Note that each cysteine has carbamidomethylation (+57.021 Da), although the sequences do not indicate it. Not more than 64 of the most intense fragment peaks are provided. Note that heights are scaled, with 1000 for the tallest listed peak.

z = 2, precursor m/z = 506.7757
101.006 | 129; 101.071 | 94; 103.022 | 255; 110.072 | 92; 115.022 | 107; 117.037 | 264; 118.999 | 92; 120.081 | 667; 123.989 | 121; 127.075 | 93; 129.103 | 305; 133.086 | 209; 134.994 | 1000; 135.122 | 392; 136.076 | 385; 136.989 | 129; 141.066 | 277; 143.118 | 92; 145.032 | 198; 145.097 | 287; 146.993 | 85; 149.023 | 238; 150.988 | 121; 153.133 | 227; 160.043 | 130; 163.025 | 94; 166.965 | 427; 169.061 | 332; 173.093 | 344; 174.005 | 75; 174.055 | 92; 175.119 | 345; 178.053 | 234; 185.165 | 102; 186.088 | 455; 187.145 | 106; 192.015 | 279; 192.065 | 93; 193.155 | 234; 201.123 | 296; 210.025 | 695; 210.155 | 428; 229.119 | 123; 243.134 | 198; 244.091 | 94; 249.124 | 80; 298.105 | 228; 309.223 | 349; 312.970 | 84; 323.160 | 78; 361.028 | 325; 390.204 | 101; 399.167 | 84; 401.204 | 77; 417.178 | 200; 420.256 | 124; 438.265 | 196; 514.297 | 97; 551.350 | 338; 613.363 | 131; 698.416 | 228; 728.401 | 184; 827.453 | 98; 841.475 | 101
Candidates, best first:
- ANEFLEVGK(+6.02)	99%
Formula: C39[13C]6H71N11O15 | Theoretical neutral mass: 1011.5332 Da | Error: +3.6 ppm | Explained intensity: 29% | Taxon: Mus musculus | Neutral mass: 1011.537 Da | Residues whose order the peaks leave open: A1-N2
Ions assigned:
m/z 153.133: y1
m/z 210.155: y2
m/z 309.223: y3
m/z 438.265: y4
m/z 551.350: y5
m/z 698.416: y6
m/z 827.453: y7
m/z 186.088: b2
m/z 135.122: y1-H2O
m/z 420.256: y4-H2O
m/z 169.061: b2-NH3
m/z 298.105: b3-NH3
m/z 390.204: int(EFL)
m/z 120.081: Imm-F

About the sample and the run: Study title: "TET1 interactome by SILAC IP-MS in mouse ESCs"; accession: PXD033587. The specimen is from Mus musculus. Conditions of this sample: material: embryonic stem cells; silac mix: Tet1 FLAG IP (light) vs empty vector IP (heavy). The peptides come from proteins digested with trypsin. MS2 spectra: HCD, acquired on LTQ Orbitrap Velos.